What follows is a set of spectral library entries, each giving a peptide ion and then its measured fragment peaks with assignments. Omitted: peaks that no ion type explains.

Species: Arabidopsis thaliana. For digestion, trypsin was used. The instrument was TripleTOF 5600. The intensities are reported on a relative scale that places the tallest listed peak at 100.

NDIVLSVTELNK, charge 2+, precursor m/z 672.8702
130.086=2 y1-NH3, 230.076=37 b2
231.098=7 internal TE, 261.155=7 y2
315.169=9 a3, 325.147=6 b3-H2O
326.138=7 b3-NH3, 343.163=88 b3
374.239=10 y3, 425.211=2 b4-NH3
442.230=40 b4, 485.273=2 y4-H2O
503.285=9 y4, 527.320=6 a5
555.315=15 b5, 604.333=21 y5
624.328=4 b6-H2O, 642.345=5 b6
703.399=18 y6, 790.427=62 y7
842.468=3 b8, 885.497=3 y8-H2O
903.518=100 y8, 984.571=4 y9-H2O
1002.583=100 y9, 1115.664=17 y10
Chance of being right: 99%

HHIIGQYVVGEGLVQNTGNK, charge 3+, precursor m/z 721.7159
136.076=40 imm Y, 244.090=13 internal GEG
258.136=16 y5-H2O^2, 275.125=26 b2
370.199=22 b3-H2O, 388.212=29 b3
425.222=27 b7^2, 474.754=22 b8^2
501.293=33 b4, 645.833=16 b12^2
661.330=59 y6, 686.380=75 b6
760.392=100 y7, 849.434=90 b7
873.477=34 y8, 930.512=45 y9
948.487=86 b8, 1047.563=34 b9
1098.546=11 y11-H2O, 1116.564=100 y11
1215.628=24 y12, 1233.630=13 b11
1290.659=18 b12, 1314.685=5 y13
1403.730=5 b13
Chance of being right: 99%

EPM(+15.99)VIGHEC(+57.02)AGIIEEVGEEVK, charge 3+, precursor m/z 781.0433
229.118=9 internal EV, 259.095=9 internal EE
356.130=26 b3-H2O, 375.226=9 y3
455.192=21 b4-H2O, 484.164=17 internal GHEC(+57.02)
486.256=14 y4-H2O, 516.259=32 y9^2
561.287=75 y5, 568.274=29 b5-H2O
660.356=50 y6, 767.856=21 b14-H2O^2
775.037=18 p-H2O^3, 789.404=50 y7
878.420=30 y16^2, 918.443=100 y8
934.953=18 y17^2, 1031.525=52 y9
1089.010=21 b20-H2O^2, 1122.450=18 b10-H2O
1144.625=14 y10, 1179.497=68 b11-H2O
1201.636=21 y11, 1292.587=51 b12-H2O
Chance of being right: 99%

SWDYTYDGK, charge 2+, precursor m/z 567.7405
129.103=3 y1-H2O, 136.075=5 imm Y
159.091=2 imm W, 204.131=4 y2
246.121=32 a2, 251.102=10 internal DY-CO
274.116=16 b2, 279.098=9 internal DY
301.154=2 y3-H2O, 319.163=9 y3
362.131=3 internal DYT-H2O, 380.144=9 internal DYT
389.148=11 b3, 482.227=12 y4
524.219=2 y8^2, 552.198=2 b4
565.268=1 y5-H2O, 583.269=16 y5
728.337=2 y6-H2O, 746.332=18 y6
843.346=2 y7-H2O, 861.364=100 y7
1047.448=2 y8
Chance of being right: 99%

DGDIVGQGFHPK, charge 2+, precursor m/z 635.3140
110.073=13 imm H, 147.113=10 y1
244.165=20 y2, 288.085=92 b3
401.168=25 b4, 500.231=17 b5
626.303=22 p-H2O^2, 696.351=6 y6-NH3
713.372=6 y6, 770.397=100 y7
869.464=79 y8, 982.534=10 y9
1026.451=13 b10
Chance of being right: 99%

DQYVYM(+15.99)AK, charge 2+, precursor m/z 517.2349
129.101=11 y1-H2O, 136.075=32 imm Y
218.149=17 y2, 227.065=23 b2-NH3
235.144=16 internal YV-CO, 244.092=75 b2
263.137=13 internal YV, 301.185=13 y3-CH4SO
365.185=21 y3, 407.157=18 b3
426.203=7 internal YVY, 464.252=35 y4-CH4SO
506.222=4 b4, 528.249=60 y4
563.317=22 y5-CH4SO, 627.320=55 y5
726.378=45 y6-CH4SO, 790.380=100 y6
816.325=4 b6
Chance of being right: 99%